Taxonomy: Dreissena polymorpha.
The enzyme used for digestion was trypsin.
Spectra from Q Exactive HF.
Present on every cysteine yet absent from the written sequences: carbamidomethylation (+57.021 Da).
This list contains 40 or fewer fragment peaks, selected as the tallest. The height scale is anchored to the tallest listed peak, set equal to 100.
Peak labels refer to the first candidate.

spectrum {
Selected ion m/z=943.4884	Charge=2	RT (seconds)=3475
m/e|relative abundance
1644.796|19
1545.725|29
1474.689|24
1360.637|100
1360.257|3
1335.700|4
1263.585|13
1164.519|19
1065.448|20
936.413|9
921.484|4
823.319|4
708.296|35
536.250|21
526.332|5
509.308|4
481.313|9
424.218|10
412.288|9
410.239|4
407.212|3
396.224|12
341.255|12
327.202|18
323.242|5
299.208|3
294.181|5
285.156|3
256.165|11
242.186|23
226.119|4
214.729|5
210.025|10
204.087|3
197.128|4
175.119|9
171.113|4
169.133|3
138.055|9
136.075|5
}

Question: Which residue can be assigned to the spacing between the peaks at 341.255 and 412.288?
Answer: That is a gap of 71.033, so it matches alanine (A) (residue mass 71.037).

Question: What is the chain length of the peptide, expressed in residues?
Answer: Length: 17 residues.

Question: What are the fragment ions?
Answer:
y1: 175.119
y3: 407.212
y4: 536.250
y6: 708.296
y7: 823.319
y8: 936.413
y9: 1065.448
y10: 1164.519
y11: 1263.585
y12: 1360.637
y13: 1474.689
y14: 1545.725
y15: 1644.796
b2: 242.186
b3: 341.255
b4: 412.288
b5: 526.332
b3-H2O: 323.242
b5-NH3: 509.308
int PV-CO: 169.133
int VA: 171.113
int PV: 197.128
int VAN: 285.156
int KVA: 299.208
int NPVV: 410.239

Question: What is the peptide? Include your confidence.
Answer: {"IKVANPVVELDGDEMTR": 0.99}

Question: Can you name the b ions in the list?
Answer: b2, b3, b4 and b5.

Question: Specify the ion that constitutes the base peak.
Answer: Peak m/z 1360.637 -> y12: the last 12 residues (PVVELDGDEMTR), charge 1+.

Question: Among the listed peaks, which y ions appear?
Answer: y1, y3, y4, y6, y7, y8, y9, y10, y11, y12, y13, y14 and y15.